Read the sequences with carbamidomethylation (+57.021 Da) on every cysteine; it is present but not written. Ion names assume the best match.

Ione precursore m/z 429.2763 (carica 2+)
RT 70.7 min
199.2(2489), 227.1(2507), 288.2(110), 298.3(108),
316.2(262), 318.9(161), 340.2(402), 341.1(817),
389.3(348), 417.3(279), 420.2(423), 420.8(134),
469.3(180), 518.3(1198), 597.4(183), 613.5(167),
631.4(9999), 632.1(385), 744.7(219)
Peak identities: {"y2+": 288.2, "y3+": 389.3, "y4+": 518.3, "y5+": 631.4, "y5++": 316.2, "y6+": 744.7, "b2+": 227.1, "b3+": 340.2, "b4+": 469.3, "a2+": 199.2, "prec-H2O++": 420.2}
ID: LILETIR
Certainty: firm
Calculated monoisotopic mass: 856.5382 Da
Precursor mass error: -0.2 ppm
Explained intensity: 89%
Backbone bonds with an ion: 5 of 6
Protein: Glycerol-3-phosphate cytidylyltransferase (tagD, P27623)
Position in protein: 57-63
Order not shown by the fragments: I6-R7

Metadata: In terms of species, the sample is from Bacillus subtilis subsp. subtilis str. 168. Conditions of this sample: strain: 168 trp+; material: cells; extract: trypsin digest; method: LTQ Orbitrap Elite, CID. Peptides were produced with trypsin as the protease. These are CID spectra. Expect fragment mass errors of up to 0.5 m/z.